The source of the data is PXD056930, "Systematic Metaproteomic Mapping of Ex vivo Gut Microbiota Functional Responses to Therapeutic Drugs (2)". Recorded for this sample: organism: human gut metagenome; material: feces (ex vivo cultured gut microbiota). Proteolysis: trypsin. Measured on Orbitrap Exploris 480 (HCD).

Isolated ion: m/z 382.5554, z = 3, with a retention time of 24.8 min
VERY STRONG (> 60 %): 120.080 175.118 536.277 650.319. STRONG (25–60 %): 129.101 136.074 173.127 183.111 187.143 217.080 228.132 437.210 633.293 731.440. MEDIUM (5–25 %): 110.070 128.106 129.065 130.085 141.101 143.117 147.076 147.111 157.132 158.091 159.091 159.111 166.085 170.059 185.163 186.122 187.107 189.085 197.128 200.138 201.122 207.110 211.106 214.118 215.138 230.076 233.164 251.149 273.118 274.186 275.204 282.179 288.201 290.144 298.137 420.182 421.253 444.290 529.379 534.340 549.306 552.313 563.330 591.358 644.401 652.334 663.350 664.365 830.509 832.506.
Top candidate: VSEVSDILRK (prob. 0.90)
Modified residues: none | Chemical formula: C49H88N14O17 | Backbone bonds with an ion: 6 of 9
Ions assigned: {"129.101": "y1-H2O", "731.440": "y6", "147.111": "y1", "830.509": "y7", "130.085": "y1-NH3", "200.138": "y3-NH3++", "529.379": "y4", "298.137": "b3-H2O", "159.111": "a2", "644.401": "y5", "187.107": "b2"}